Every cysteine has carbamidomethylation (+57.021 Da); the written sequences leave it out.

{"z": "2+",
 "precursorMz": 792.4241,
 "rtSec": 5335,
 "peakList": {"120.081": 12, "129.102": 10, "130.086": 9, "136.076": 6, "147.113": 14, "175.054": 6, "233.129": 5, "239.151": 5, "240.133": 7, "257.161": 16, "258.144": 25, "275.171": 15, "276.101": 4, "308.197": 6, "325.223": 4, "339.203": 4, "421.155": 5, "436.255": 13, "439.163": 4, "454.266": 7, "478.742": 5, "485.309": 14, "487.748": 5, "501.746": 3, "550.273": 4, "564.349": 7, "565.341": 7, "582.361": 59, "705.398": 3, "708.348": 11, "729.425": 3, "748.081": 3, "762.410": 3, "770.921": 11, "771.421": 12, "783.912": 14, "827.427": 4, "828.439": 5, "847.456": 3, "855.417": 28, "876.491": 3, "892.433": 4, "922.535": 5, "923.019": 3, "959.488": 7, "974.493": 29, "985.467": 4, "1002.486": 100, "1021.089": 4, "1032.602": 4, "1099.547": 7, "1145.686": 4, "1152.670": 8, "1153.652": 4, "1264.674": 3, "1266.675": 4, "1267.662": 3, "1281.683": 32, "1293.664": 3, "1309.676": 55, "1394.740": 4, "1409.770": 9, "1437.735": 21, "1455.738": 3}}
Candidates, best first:
1. (+43.01)-MTYLRFFPPLQK, confident
PTMs: carbamylation on the N-terminus
Elemental formula: C76H114N18O17S
Mass error: +0.4 ppm
Bonds covered: 10 of 11
From protein: Zinc finger MYM-type protein 4 (ZMYM4, Q5VZL5)
Position in protein: 1420-1431
Residues the ladder does not order: P9-L10
Peak annotations: {"120.081": "immonium F", "129.102": "y1-H2O", "130.086": "y1-NH3", "136.076": "immonium Y", "147.113": "y1", "175.054": "b1", "257.161": "y2-H2O", "258.144": "y2-NH3", "275.171": "y2", "276.101": "b2", "308.197": "internal-PPL", "339.203": "internal-PLQ", "421.155": "b3-H2O", "436.255": "internal-PPLQ", "439.163": "b3", "485.309": "y4", "501.746": "b7++", "550.273": "b8++", "582.361": "y5", "705.398": "y11++", "708.348": "b5", "729.425": "y6", "783.912": "p-NH3++", "827.427": "a6", "855.417": "b6", "876.491": "y7", "974.493": "a7", "985.467": "b7-NH3", "1002.486": "b7", "1032.602": "y8", "1099.547": "b8", "1145.686": "y9", "1281.683": "a10", "1309.676": "b10", "1437.735": "b11"}

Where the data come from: Material from Homo sapiens was analysed. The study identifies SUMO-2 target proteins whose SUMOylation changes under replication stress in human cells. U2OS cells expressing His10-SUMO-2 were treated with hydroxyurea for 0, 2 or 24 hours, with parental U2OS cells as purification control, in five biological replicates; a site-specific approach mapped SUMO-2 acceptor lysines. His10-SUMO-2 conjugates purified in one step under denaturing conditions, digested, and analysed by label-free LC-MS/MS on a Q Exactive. The sample: strain: U2OS; treatment: untreated; time: 0 h; extract: His10-SUMO-2 conjugate purification (denaturing). The peptides come from proteins digested with trypsin. Precursors were fragmented using HCD.